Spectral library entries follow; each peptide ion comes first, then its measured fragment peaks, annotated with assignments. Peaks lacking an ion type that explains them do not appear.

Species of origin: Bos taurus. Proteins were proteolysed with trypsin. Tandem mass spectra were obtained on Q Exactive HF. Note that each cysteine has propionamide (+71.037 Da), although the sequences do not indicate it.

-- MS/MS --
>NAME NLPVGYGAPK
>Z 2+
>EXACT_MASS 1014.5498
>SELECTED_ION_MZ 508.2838
m/z, интенсивность, отнесение
72.08, 187, imm V
84.08, 95, imm K-NH3
86.10, 849, imm L/I
87.06, 39, a1
129.10, 189, y1-H2O
130.09, 63, y1-NH3
147.11, 84, y1
169.13, 263, int. PV-CO
197.13, 122, int. PV
200.14, 999, a2
228.13, 165, b2
244.17, 152, y2
372.23, 54, y4
394.72, 435, y8 2+
545.27, 140, int. PVGYGA
592.31, 283, y6
788.43, 427, y8
Confidence in the match: confident, 99%

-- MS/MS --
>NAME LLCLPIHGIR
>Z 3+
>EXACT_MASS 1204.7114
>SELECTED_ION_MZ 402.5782
m/z, интенсивность, отнесение
86.10, 999, imm L/I
110.07, 60, imm H
175.12, 131, y1
199.18, 140, a2
241.65, 87, y4 2+
260.14, 269, int. LC-CO
288.14, 109, int. LC
288.20, 102, y2
345.22, 69, y3
346.71, 131, y6 2+
482.28, 119, y4
692.42, 411, y6
Confidence in the match: confident, 98%

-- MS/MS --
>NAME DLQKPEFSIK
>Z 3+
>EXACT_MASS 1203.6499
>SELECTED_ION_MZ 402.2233
m/z, интенсивность, отнесение
84.08, 169, imm K-NH3
86.10, 379, imm L/I
88.04, 117, a1
101.07, 68, imm Q
120.08, 113, imm F
129.10, 496, y1-H2O
130.09, 110, y1-NH3
147.11, 143, y1
201.12, 999, a2
229.12, 75, b2
347.23, 46, y3
360.70, 51, y6 2+
424.75, 57, y7 2+
479.77, 156, y8-H2O 2+
480.26, 223, y8-NH3 2+
494.30, 83, y4
720.39, 452, y6
Confidence in the match: confident, 99%

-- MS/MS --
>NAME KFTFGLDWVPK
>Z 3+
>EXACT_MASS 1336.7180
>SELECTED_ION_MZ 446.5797
m/z, интенсивность, отнесение
120.08, 385, imm F
129.10, 236, y1-H2O
147.11, 194, y1
159.09, 184, imm W
226.15, 109, y2-H2O
244.17, 999, y2
274.12, 91, int. DW-CO
302.11, 142, int. DW
343.23, 143, y3
529.31, 121, y4
563.29, 157, b5-H2O
581.31, 315, b5
644.34, 199, y5
Confidence in the match: confident, 99%

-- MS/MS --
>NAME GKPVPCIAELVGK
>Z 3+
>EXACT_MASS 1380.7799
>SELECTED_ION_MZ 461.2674
m/z, интенсивность, отнесение
129.10, 999, y1-H2O
130.09, 154, y1-NH3
147.11, 360, y1
186.12, 230, b2
204.13, 281, y2
303.20, 212, y3
314.17, 221, int. IAE
382.25, 179, b4
416.28, 130, y4
545.33, 156, y5
616.37, 367, y6
653.35, 135, b6
729.45, 122, y7
Confidence in the match: confident, 99%